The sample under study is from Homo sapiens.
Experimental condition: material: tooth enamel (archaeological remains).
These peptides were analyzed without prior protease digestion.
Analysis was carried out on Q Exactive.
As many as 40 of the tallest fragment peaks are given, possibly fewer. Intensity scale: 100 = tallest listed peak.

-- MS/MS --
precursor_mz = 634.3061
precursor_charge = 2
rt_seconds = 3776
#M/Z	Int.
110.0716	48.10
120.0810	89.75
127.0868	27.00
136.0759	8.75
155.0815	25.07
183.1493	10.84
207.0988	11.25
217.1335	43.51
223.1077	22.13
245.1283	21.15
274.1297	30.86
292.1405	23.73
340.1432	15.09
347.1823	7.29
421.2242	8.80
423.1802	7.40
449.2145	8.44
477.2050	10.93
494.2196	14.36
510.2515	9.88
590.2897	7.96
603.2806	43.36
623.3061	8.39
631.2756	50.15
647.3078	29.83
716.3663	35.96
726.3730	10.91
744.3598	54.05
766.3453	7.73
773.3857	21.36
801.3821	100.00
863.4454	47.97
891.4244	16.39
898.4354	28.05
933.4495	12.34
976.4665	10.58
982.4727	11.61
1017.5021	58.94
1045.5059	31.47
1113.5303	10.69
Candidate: GPHMAHLGPFFG
Confidence: 99%
Modified residues: none
Formula: C60H82N16O13S
Precursor error: +0.7 ppm
Explained intensity: 79%
Backbone bonds with an ion: 9 of 11
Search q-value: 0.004
Taxon: Homo sapiens
Observed mass: 1266.598 Da
Order not shown by the fragments: G1-P2, F11-G12
Peak identities: 801.3821 b8; 120.0810 F immonium; 1017.5021 a10; 744.3598 b7; 631.2756 b6; 110.0716 H immonium; 217.1335 internal PF-CO; 603.2806 a6; 716.3663 a7; 1045.5059 b10; 274.1297 b3-H2O; 898.4354 b9; 127.0868 a2; 155.0815 b2; 292.1405 b3; 223.1077 y2; 773.3857 a8; 245.1283 internal PF; 340.1432 internal HMA; 494.2196 b5; 477.2050 internal HMAH; 1113.5303 y10; 976.4665 y9; 423.1802 b4